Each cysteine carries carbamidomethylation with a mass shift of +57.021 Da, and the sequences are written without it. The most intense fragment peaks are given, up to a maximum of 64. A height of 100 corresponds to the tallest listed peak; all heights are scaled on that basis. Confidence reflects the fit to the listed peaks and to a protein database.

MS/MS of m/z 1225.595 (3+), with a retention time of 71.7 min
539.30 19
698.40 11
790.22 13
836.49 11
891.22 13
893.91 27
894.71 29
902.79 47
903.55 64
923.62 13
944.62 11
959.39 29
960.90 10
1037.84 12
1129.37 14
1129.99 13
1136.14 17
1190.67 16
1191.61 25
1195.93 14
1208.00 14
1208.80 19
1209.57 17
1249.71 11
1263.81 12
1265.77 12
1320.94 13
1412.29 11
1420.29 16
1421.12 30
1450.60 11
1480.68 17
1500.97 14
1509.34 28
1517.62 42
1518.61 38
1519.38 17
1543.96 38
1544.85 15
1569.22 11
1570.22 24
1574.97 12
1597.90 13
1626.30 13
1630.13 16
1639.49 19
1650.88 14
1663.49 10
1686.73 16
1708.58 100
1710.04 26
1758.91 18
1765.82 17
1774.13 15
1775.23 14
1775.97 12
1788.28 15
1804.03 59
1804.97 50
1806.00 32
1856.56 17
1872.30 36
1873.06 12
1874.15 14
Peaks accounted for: 539.30: y(4), 790.22: y(13) 2+, 836.49: b(8), 902.79: y(16) 2+, 923.62: y(7), 959.39: y(17) 2+, 1037.84: y(8), 1320.94: y(11), 1420.29: y(23) 2+, 1517.62: y(25) 2+, 1569.22: b(27) 2+, 1758.91: b(14) or y(29) 2+, 1804.03: y(16), 1804.97: y(16) isotope
What it could be:
1. TGIQELGHNWCWLYLPGAEELGINREVYDNK [high, 90%]
Calculated mass: 3673.7624 Da | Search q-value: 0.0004 | Precursor neutral mass: 3673.763 Da | Order taken from the database: T1-L6, G7-H8, N9-Y14, P16-A18, L21-I23, R25-V27, Y28-K31

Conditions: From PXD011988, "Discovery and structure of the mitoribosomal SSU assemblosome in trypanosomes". Sample organism: Trypanosoma brucei brucei TREU927. Sample conditions: strain: TREU927; material: affinity-purified mitoribosomal small subunit assembly intermediate. Proteins were cut into peptides with trypsin. Note that the instrument was LTQ Orbitrap Elite. Fragment m/z values are accurate only to about 0.5.